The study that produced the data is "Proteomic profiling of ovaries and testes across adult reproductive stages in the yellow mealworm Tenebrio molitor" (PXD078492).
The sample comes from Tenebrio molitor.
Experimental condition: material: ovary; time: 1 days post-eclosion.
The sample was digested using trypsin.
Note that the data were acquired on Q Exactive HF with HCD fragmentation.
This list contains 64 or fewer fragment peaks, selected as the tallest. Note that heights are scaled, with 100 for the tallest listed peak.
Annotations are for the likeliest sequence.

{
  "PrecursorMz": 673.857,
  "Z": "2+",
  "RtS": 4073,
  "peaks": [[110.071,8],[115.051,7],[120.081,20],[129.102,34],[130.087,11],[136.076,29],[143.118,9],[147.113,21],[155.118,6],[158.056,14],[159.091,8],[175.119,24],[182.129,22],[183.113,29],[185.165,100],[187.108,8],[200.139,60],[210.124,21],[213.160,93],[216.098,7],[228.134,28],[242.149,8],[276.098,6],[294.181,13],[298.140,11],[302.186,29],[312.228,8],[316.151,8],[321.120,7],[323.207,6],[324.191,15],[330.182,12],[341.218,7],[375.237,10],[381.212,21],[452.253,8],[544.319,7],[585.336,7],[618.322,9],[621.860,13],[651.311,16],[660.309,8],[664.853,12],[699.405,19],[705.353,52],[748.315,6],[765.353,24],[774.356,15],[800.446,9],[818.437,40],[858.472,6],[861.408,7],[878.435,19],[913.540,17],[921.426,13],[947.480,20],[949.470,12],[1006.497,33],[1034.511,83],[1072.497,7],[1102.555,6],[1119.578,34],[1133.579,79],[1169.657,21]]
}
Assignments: 147.113 y1 +K, 294.181 y2 +F, 651.311 y6, 765.353 y7 +N, 878.435 y8 +L, 949.470 y9 +A, 1006.497 y10 +G, 1119.578 y11 +L, 228.134 b2 +QV, 341.218 b3 +L, 129.102 y1-H2O, 130.087 y1-NH3, 861.408 y8-NH3, 1102.555 y11-NH3, 210.124 b2-H2O, 323.207 b3-H2O, 324.191 b3-NH3, 381.212 b4-NH3, 452.253 b5-NH3, 200.139 a2, 664.853 p-H2O²⁺, 242.149 int(LGA), 120.081 imm(F)
Proposed sequence: QVLGALNGNGEFK
Estimated probability: 0.99
Theoretical neutral mass: 1345.6990 Da
Matched intensity: 33%
Taxon: Tenebrio molitor
Probably mixed in: VIVSEISNESLR, 2+, precursor 673.37. Ions: 175.119 y1, 213.160 b2, 312.228 b3, 375.237 y3, 618.322 y5, 705.353 y6, 818.437 y7, 947.480 y8, 1034.511 y9, 1133.579 y10